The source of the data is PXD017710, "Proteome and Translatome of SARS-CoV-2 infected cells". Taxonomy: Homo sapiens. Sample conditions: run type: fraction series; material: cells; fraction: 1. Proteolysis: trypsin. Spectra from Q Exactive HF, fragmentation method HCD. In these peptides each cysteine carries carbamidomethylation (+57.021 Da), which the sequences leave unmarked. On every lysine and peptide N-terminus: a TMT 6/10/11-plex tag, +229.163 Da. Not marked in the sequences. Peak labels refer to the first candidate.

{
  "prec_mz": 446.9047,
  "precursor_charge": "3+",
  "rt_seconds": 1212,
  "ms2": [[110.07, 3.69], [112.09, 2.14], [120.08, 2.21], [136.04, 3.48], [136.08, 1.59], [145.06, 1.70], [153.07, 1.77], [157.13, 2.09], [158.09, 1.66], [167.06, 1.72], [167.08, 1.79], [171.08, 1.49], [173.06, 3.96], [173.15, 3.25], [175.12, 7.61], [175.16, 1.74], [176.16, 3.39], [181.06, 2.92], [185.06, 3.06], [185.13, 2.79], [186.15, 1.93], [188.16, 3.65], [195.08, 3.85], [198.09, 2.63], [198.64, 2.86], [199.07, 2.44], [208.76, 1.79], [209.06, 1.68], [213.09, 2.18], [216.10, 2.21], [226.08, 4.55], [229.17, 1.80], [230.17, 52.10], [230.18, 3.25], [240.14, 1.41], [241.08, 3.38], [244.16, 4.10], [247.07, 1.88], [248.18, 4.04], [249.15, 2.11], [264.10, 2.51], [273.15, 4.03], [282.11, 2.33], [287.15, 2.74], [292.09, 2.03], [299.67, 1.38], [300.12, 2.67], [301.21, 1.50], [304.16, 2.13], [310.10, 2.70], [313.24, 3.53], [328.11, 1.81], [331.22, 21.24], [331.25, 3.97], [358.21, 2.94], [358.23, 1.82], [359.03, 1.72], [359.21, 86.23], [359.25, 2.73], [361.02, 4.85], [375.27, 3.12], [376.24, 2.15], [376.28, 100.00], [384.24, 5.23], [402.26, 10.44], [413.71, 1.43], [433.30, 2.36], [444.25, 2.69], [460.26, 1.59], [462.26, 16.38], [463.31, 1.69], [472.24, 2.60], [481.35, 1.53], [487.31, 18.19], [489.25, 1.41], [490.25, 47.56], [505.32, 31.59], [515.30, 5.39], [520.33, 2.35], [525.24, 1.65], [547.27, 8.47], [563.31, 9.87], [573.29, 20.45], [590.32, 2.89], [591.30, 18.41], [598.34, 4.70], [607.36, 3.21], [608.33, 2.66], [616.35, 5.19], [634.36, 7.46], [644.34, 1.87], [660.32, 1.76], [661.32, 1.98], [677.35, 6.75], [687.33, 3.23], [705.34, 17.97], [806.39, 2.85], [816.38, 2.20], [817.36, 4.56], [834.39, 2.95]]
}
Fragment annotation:
376.28	y1
505.32	y2
634.36	y3
359.21	b1
490.25	b2
591.30	b3
705.34	b4
834.39	b5
359.25	y1-NH3
487.31	y2-H2O
244.16	y2-H2O++
616.35	y3-H2O
472.24	b2-H2O
573.29	b3-H2O
687.33	b4-H2O
816.38	b5-H2O
817.36	b5-NH3
331.22	a1
462.26	a2
563.31	a3
677.35	a4
806.39	a5
198.09	int. TN-H2O
216.10	int. TN
230.17	intact tag
Rank 1: EMTNEEK
Estimated probability: 99%
Precursor error: +1.5 ppm
Share of listed intensity explained: 70%
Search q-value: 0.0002
Source protein: DNA topoisomerase 1 (TOP1, P11387)
Residues: 285-291